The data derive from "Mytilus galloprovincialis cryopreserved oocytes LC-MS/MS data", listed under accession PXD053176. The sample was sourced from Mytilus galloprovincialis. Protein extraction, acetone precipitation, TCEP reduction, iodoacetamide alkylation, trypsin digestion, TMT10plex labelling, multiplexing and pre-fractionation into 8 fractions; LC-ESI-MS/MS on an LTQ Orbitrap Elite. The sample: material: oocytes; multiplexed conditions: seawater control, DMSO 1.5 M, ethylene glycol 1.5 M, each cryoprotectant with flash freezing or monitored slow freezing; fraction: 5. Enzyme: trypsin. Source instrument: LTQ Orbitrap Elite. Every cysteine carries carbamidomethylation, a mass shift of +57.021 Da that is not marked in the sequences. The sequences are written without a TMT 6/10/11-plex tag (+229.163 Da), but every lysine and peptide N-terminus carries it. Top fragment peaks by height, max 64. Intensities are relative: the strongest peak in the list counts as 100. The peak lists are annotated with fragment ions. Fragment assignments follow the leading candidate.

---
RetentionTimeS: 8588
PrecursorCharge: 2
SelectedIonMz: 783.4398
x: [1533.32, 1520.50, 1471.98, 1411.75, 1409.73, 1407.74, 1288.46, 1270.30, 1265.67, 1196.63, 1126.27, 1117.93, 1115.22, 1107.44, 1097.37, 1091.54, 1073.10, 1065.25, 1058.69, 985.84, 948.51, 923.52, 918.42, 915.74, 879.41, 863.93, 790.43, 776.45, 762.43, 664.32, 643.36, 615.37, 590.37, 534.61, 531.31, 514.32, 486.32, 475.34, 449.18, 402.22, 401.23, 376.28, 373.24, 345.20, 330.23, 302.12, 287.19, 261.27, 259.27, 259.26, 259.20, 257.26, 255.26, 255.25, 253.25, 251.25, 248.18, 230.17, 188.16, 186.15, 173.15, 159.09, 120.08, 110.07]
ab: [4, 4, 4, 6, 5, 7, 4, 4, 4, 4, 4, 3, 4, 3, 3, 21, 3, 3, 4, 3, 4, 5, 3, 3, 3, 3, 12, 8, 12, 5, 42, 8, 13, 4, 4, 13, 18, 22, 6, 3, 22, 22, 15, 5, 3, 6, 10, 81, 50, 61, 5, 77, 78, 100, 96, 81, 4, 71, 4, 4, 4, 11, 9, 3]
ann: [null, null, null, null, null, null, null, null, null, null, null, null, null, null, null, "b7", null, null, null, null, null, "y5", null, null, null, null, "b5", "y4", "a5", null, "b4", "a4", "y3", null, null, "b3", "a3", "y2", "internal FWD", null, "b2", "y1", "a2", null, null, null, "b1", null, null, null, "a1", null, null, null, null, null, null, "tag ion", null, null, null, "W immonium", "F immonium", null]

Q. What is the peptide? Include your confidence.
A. GNLEFWDVK
Confidence: confident, 99%
Other possibilities: n/a

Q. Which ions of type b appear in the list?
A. b1, b2, b3, b4, b5 and b7.